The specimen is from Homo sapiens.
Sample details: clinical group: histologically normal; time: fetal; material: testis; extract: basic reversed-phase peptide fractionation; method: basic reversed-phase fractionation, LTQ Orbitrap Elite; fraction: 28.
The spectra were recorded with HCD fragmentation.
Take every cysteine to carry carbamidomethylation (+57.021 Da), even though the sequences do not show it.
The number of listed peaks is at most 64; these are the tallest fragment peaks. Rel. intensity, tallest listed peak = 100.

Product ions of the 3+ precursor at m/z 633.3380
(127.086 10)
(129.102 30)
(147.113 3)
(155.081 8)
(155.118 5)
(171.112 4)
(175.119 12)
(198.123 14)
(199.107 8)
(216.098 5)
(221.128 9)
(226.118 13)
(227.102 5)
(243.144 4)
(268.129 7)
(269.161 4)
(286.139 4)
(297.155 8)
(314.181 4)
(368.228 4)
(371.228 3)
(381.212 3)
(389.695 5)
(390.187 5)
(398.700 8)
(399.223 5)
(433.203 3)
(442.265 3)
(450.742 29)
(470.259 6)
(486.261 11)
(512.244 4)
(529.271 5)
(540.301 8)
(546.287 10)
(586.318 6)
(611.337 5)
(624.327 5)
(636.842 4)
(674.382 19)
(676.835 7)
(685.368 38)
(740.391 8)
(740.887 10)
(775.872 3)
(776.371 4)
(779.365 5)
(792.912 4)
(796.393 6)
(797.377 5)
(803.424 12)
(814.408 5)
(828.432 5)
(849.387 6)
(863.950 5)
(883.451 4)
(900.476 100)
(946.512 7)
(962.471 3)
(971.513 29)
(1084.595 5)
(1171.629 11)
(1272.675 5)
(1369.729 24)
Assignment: (+43.01)-KAASQPTSLAPEKLREE (confidence 0.99)
Modifications: carbamylation on the N-terminus
Elemental formula: C80H136N24O29
Calculated mass: 1896.9905 Da
Intensity explained: 73%
Bond coverage: 13 of 16
Ion assignments: {"y7": 900.48, "y12^2": 685.37, "y7^2": 450.74, "y8": 971.51, "y12": 1369.73, "y5": 674.38, "b2-NH3": 226.12, "y6": 803.42, "y10": 1171.63, "y8^2": 486.26, "y4": 546.29, "y13-NH3^2": 740.89, "int(PT)": 199.11, "y13-H2O^2": 740.39, "b8-H2O^2": 398.70, "b3-NH3": 297.16, "int(PTS-H2O)": 268.13, "b8-H2O": 796.39, "int(PTSLA)": 470.26, "y10^2": 586.32, "int(SQ)": 216.10, "y11": 1272.68, "int(PE)": 227.10, "y15^2": 828.43, "y9": 1084.60, "b8": 814.41, "b8-NH3": 797.38, "y16^2": 863.95, "b5": 529.27, "int(PTSL)": 399.22, "y14^2": 792.91, "b3": 314.18, "y7-NH3": 883.45, "b2": 243.14, "int(PTS)": 286.14, "int(PT-CO)": 171.11, "b5-NH3": 512.24, "y11^2": 636.84, "y3": 433.20, "int(EKL)": 371.23}